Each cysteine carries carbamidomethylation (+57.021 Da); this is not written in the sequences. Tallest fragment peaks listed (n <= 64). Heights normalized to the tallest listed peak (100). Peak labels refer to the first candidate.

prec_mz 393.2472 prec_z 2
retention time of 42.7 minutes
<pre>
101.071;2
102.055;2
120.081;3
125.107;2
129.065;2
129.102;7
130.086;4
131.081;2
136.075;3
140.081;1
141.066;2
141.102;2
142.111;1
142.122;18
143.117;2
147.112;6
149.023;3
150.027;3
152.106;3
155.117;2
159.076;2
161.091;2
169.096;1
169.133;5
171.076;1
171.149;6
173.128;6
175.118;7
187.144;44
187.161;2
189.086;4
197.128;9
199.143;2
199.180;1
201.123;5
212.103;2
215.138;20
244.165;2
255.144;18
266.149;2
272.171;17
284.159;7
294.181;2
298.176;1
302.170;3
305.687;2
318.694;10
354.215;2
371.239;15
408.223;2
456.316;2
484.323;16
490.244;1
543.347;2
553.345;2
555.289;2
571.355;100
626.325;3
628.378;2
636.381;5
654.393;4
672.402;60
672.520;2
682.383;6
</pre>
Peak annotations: 161.091 = int(TS-CO), 171.076 = int(TS-H2O), 173.128 = int(SL-CO), 175.118 = y1, 187.144 = a2, 189.086 = int(TS), 197.128 = b2-H2O, 201.123 = int(SL), 215.138 = b2, 255.144 = y2-NH3, 272.171 = y2, 284.159 = b3-H2O, 302.170 = b3, 354.215 = y3-NH3, 371.239 = y3, 484.323 = y4, 553.345 = y5-H2O, 571.355 = y5, 654.393 = y6-H2O, 672.402 = y6
Peptide: ITSLVPR
Reliability: almost certain, 99%
Next best: -
Matched intensity: 72% | Protein: ACT domain-containing protein (AXG93_3491s1010, A0A176VPN1) | Protein positions: 815-821 | Observed mass: 784.480 Da | Order not fixed by the main ion series: none

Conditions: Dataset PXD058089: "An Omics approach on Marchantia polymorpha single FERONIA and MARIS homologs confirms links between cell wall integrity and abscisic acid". The sample was obtained from Marchantia polymorpha. The sample: run type: fraction series; material: thallus with rhizoids; pooled conditions: Tak-1, Tak-2, Mpfer-1, Mpmri-1; extract: strong cation exchange fractionation; fraction: SCX fraction 6. The peptides come from proteins digested with trypsin. Recorded with HCD fragmentation (instrument: Q Exactive Plus).